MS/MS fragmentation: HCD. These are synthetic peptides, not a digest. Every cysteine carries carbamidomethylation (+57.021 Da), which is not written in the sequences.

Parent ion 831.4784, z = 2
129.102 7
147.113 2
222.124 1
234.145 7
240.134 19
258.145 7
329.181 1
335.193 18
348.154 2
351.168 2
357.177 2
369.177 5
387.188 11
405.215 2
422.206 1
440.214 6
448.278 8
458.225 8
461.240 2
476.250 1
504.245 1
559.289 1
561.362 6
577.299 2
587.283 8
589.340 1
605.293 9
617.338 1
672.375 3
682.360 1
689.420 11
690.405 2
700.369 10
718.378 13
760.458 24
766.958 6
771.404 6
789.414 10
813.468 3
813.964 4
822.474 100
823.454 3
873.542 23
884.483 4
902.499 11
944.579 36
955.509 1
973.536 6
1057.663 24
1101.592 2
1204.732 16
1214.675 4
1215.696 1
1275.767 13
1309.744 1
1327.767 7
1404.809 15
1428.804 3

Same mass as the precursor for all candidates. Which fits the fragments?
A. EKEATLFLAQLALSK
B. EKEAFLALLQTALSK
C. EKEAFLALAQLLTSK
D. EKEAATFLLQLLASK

C, that is, EKEAFLALAQLLTSK.

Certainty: firm
Explained peaks:
147.113 y1
234.145 y2
335.193 y3
448.278 y4
561.362 y5
689.420 y6
760.458 y7
873.542 y8
944.579 y9
1057.663 y10
1204.732 y11
1275.767 y12
1404.809 y13
766.958 y14++
258.145 b2
387.188 b3
458.225 b4
605.293 b5
718.378 b6
789.414 b7
902.499 b8
973.536 b9
1101.592 b10
1214.675 b11
1327.767 b12
1428.804 b13
129.102 y1-H2O
240.134 b2-H2O
369.177 b3-H2O
440.214 b4-H2O
587.283 b5-H2O
700.369 b6-H2O
771.404 b7-H2O
884.483 b8-H2O
1309.744 b12-H2O
577.299 a5
822.474 parent-H2O++
329.181 internal-KEA
348.154 internal-EAF
461.240 internal-EAFL
476.250 internal-KEAF